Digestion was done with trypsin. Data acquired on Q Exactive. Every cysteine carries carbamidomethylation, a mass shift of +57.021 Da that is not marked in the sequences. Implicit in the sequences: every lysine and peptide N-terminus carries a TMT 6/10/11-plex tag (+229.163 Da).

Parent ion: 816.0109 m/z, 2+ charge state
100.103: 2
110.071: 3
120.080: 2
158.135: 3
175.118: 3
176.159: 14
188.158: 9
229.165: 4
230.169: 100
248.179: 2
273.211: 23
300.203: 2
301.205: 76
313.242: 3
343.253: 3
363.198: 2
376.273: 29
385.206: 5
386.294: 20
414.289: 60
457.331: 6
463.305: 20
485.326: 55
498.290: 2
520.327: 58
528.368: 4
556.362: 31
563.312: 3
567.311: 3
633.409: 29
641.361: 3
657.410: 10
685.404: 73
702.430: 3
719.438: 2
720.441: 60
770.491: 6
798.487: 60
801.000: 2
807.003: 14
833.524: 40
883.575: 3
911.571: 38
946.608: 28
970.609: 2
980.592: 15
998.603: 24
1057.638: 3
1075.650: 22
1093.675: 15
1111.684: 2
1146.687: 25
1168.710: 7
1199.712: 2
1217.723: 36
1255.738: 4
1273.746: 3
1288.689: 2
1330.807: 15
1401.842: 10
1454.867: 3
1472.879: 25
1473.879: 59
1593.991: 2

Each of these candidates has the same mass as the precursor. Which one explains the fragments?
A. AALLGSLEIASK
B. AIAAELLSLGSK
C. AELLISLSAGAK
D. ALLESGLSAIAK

B. Series b and y, matched ions: 8 for A, 22 for B, 4 for C and 6 for D.

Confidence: 0.99
Fragment matches:
- y1, 376.273
- y2, 463.305
- y3, 520.327
- y4, 633.409
- y5, 720.441
- y6, 833.524
- y7, 946.608
- y8, 1075.650
- y9, 1146.687
- y10, 1217.723
- y11, 1330.807
- b1, 301.205
- b2, 414.289
- b3, 485.326
- b4, 556.362
- b5, 685.404
- b6, 798.487
- b7, 911.571
- b8, 998.603
- b9, 1111.684
- b10, 1168.710
- b11, 1255.738
- y5-H2O, 702.430
- y8-H2O, 1057.638
- y10-H2O, 1199.712
- b8-H2O, 980.592
- b9-H2O, 1093.675
- a1, 273.211
- a2, 386.294
- a3, 457.331
- a4, 528.368
- a5, 657.410
- a6, 770.491
- a7, 883.575
- a8, 970.609
- precursor-H2O++, 807.003
- int. IAAE, 385.206
- whole tag, 230.169